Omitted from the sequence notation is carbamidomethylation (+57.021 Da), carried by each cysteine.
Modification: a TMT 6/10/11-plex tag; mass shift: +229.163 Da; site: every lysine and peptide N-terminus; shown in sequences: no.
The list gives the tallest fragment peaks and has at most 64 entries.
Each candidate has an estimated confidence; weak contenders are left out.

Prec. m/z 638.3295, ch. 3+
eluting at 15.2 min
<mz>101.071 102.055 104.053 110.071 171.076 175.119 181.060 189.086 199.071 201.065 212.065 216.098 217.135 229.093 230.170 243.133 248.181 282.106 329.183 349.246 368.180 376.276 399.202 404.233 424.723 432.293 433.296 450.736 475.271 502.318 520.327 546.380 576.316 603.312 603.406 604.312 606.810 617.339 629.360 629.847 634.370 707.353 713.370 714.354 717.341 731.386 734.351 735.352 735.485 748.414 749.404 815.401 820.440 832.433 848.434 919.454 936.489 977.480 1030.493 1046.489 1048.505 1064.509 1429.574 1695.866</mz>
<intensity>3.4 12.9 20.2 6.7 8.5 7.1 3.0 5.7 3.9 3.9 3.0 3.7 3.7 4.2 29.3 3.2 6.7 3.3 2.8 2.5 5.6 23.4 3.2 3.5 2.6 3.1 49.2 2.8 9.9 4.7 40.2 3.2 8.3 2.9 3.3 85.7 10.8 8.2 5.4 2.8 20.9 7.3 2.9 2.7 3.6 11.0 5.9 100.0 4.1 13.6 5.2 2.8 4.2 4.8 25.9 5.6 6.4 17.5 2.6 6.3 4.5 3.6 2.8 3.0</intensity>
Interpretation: SSAEMIESTNNSGK
Reliability: 99%
Other candidates: -
Chemical formula: C72[13C]8H135N19[15N]2O30S; Calculated mass: 1911.9614 Da; Precursor mass error: +2.8 ppm; Share of listed intensity explained: 80%; Cleavages seen: 12 of 13; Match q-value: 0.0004; Organism: Gallus gallus; Observed mass: 1911.967 Da; Order not fixed by the main ion series: S1-S2
Fragment ions: y1 = 376.276 | y2 = 433.296 | y3 = 520.327 | y4 = 634.370 | y5 = 748.414 | y7 = 936.489 | b2 = 404.233 | b3 = 475.271 | b4 = 604.312 | b5 = 735.352 | b6 = 848.434 | b7 = 977.480 | b8 = 1064.509 | y3-H2O = 502.318 | y4-NH3 = 617.339 | y5-NH3 = 731.386 | y6-NH3 = 832.433 | y8-NH3 = 1048.505 | b5-H2O = 717.341 | a4 = 576.316 | a5 = 707.353 | a6 = 820.440 | int. ST-H2O = 171.076 | int. ST = 189.086 | int. TN = 216.098 | int. NN = 229.093 | int. IE = 243.133 | imm(E) = 102.055 | imm(M) = 104.053 | intact tag = 230.170

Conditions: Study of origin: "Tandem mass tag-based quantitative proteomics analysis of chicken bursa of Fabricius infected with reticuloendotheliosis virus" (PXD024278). organism=Gallus gallus. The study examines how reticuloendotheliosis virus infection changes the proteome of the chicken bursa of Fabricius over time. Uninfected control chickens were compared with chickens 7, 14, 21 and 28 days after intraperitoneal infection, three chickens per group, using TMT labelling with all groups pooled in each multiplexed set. Sample conditions: strain: specific-pathogen-free chicken; material: bursa of Fabricius; fraction: 5. The proteins were cleaved with trypsin. Fragmentation: HCD; instrument: Q Exactive Plus.